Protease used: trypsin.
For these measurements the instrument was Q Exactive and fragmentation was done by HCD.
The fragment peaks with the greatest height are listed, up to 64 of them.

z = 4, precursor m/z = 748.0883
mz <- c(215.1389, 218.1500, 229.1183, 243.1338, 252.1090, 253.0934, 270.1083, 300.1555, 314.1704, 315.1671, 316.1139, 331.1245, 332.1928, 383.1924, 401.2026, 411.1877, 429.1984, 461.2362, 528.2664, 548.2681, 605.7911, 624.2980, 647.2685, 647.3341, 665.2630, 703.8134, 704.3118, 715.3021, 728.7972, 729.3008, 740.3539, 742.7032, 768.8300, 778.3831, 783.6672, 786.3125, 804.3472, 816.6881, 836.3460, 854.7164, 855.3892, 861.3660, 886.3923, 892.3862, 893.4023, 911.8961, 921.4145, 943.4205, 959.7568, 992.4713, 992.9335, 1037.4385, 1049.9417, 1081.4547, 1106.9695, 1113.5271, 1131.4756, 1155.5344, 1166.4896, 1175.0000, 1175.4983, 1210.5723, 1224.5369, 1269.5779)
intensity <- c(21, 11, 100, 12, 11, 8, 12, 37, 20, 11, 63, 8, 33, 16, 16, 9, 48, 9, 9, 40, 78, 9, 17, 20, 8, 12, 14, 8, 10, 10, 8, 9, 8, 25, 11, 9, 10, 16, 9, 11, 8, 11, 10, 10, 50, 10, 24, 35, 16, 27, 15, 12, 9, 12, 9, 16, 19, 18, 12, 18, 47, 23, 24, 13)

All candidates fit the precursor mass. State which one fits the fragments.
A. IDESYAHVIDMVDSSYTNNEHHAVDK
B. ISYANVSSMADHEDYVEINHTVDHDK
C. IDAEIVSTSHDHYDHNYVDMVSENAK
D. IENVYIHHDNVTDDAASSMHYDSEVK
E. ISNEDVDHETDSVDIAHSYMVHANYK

C, peptide IDAEIVSTSHDHYDHNYVDMVSENAK. Matched b and y ions per candidate: 1 for A, 0 for B, 19 for C, 2 for D and 2 for E.

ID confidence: 99%
Explained peaks: 215.14 is int. EI-CO, 218.15 is y2, 229.12 is b2, 243.13 is int. EI, 252.11 is int. HN, 253.09 is int. HD, 300.16 is b3, 314.17 is int. AEI, 315.17 is y3-NH3, 316.11 is int. DAE, 331.12 is int. SEN, 332.19 is y3, 401.20 is a4, 411.19 is b4-H2O, 429.20 is b4, 461.24 is y4, 548.27 is y5, 647.33 is y6, 778.38 is y7, 783.67 is y20^3, 816.69 is y21^3, 893.40 is y8, 992.47 is y9, 1037.44 is y17^2, 1131.48 is y19^2, 1155.53 is y10, 1166.49 is y20-NH3^2, 1175.00 is y20^2, 1175.50 is y20^2 iso1, 1224.54 is y21^2, 1269.58 is y11